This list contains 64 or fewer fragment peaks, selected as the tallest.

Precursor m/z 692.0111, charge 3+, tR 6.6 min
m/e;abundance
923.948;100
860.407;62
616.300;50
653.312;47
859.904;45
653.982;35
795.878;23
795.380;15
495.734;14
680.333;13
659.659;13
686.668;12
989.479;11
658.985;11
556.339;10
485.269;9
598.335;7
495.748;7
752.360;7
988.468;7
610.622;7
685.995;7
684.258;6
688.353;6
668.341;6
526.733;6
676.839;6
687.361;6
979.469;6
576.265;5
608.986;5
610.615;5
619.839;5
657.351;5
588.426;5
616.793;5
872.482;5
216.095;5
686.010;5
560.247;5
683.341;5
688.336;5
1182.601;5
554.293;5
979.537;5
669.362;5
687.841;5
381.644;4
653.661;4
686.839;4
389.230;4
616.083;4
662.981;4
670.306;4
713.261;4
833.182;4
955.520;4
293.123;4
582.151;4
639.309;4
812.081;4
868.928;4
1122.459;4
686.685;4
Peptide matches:
1. VQKESQAALEERESERNA: 90%
Modified residues: none
Calculated monoisotopic mass: 2073.0087 Da
Mass error: +1.3 ppm
Explained intensity: 53%
Backbone bonds with an ion: 9 of 17
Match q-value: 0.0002
Source protein: Protein O-GlcNAcase (Oga, Q9EQQ9)
Location: 2-19
Neutral mass: 2073.011 Da
Annotation:
- 923.948: y16^2
- 860.407: y15^2 M+1
- 616.300: y16^3
- 859.904: y15^2
- 795.878: y14^2 M+1
- 795.380: y14^2
- 495.734: y8^2
- 658.985: y17^3
- 485.269: b4
- 676.839: b12-NH3^2
- 979.469: y17-NH3^2
- 576.265: y5
- 616.793: y10^2
- 686.010: prec-H2O^3
- 560.247: y9^2
- 683.341: b6-NH3
- 554.293: b5-H2O
- 687.841: y12^2
- 955.520: b9

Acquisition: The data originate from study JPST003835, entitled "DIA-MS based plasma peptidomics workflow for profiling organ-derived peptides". The biological source of the sample is Mus musculus. Conditions of this sample: material: kidney; extract: endogenous peptide extract. These are peptides measured without any protease digest. Mass spectrometer: timsTOF HT.